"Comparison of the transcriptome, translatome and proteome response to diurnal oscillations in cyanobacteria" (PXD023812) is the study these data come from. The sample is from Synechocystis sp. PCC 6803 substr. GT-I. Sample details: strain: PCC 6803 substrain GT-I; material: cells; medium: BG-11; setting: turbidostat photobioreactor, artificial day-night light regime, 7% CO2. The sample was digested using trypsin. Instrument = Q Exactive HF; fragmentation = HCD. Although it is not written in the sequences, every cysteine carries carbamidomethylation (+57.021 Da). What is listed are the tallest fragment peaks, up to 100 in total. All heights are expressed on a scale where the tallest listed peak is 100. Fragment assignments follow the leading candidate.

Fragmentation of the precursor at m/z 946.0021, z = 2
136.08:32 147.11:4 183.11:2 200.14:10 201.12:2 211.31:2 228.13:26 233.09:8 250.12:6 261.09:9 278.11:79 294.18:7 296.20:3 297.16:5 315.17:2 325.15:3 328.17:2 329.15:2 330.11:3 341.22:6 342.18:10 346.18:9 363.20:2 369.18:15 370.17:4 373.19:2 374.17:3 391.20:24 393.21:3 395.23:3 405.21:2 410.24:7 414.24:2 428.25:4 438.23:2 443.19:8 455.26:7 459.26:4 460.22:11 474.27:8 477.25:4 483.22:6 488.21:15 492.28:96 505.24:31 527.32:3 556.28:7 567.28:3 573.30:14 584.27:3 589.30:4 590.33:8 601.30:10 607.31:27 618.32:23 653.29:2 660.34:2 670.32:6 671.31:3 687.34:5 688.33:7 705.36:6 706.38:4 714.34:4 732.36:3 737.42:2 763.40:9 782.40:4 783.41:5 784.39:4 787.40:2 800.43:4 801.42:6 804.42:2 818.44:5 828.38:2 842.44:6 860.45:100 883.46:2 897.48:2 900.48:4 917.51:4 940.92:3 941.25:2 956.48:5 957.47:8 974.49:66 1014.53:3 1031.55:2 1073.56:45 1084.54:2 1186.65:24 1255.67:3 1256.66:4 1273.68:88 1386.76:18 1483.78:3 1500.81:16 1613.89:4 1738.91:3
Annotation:
| m/z | ion |
|---|---|
| 147.11 | y1 |
| 294.18 | y2 |
| 395.23 | y3 |
| 492.28 | y4 |
| 607.31 | y5 |
| 706.38 | y6 |
| 763.40 | y7 |
| 860.45 | y8 |
| 974.49 | y9 |
| 1073.56 | y10 |
| 1186.65 | y11 |
| 1273.68 | y12 |
| 1386.76 | y13 |
| 1500.81 | y14 |
| 1613.89 | y15 |
| 278.11 | b2 |
| 391.20 | b3 |
| 505.24 | b4 |
| 618.32 | b5 |
| 705.36 | b6 |
| 818.44 | b7 |
| 917.51 | b8 |
| 1031.55 | b9 |
| 474.27 | y4-H2O |
| 589.30 | y5-H2O |
| 842.44 | y8-H2O |
| 956.48 | y9-H2O |
| 957.47 | y9-NH3 |
| 1255.67 | y12-H2O |
| 1256.66 | y12-NH3 |
| 1483.78 | y14-NH3 |
| 261.09 | b2-NH3 |
| 373.19 | b3-H2O |
| 374.17 | b3-NH3 |
| 488.21 | b4-NH3 |
| 601.30 | b5-NH3 |
| 687.34 | b6-H2O |
| 688.33 | b6-NH3 |
| 800.43 | b7-H2O |
| 801.42 | b7-NH3 |
| 900.48 | b8-NH3 |
| 1014.53 | b9-NH3 |
| 250.12 | a2 |
| 363.20 | a3 |
| 477.25 | a4 |
| 590.33 | a5 |
| 183.11 | int. IS-H2O |
| 200.14 | int. NL-CO |
| 201.12 | int. IS |
| 228.13 | int. NL |
| 297.16 | int. NIS-H2O |
| 315.17 | int. NIS |
| 328.17 | int. PTF-H2O |
| 341.22 | int. LNI |
| 342.18 | int. NLN |
| 346.18 | int. PTF |
| 369.18 | int. PGVD |
| 414.24 | int. SLVN |
| 428.25 | int. LNIS |
| 455.26 | int. NLNI |
| 567.28 | int. PGVDPT |
| 136.08 | Imm-Y |
Possible identities:
1. YNLNISLVNPGVDPTFK: 99%
Modifications: none; Formula: C87H135N21O26; Calculated monoisotopic mass: 1889.9887 Da; Intensity explained: 86%; Backbone bonds with an ion: 15 of 16; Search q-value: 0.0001; From protein: Phosphoglucomutase (pgm, P74643); Species: Synechocystis sp.; Neutral mass: 1889.990 Da; Order not shown by the fragments: Y1-N2